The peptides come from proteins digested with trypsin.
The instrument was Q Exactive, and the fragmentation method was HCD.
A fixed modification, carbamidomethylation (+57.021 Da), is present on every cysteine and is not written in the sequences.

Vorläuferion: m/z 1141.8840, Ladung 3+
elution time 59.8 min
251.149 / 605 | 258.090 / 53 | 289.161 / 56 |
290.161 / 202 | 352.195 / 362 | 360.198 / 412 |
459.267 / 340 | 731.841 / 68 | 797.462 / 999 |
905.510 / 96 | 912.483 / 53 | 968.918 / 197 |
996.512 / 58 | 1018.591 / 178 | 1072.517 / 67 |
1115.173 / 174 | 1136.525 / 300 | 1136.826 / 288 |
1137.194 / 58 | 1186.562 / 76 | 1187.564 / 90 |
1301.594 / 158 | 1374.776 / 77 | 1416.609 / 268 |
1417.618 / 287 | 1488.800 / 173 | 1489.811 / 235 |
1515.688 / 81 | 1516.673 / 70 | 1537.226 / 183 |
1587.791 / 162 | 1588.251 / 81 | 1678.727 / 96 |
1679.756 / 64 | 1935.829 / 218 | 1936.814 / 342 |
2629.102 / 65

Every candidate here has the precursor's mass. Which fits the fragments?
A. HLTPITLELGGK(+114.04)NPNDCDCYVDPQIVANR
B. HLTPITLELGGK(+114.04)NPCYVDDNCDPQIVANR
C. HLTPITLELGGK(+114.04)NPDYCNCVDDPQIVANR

B - HLTPITLELGGK(+114.04)NPCYVDDNCDPQIVANR.

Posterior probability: 99%
Peaks accounted for: b2 (251.149); int(PC) (258.090); y2 (289.161); b3 (352.195); y3 (360.198); y4 (459.267); y7 (797.462); b8 (905.510); y8 (912.483); b9 (1018.591); y9 (1072.517); y10 (1186.562); y10 iso1 (1187.564); y11 (1301.594); b12 (1374.776); y12 (1416.609); y12 iso1 (1417.618); b13 (1488.800); b13 iso1 (1489.811); y13 (1515.688); y14 (1678.727); y16 (1935.829)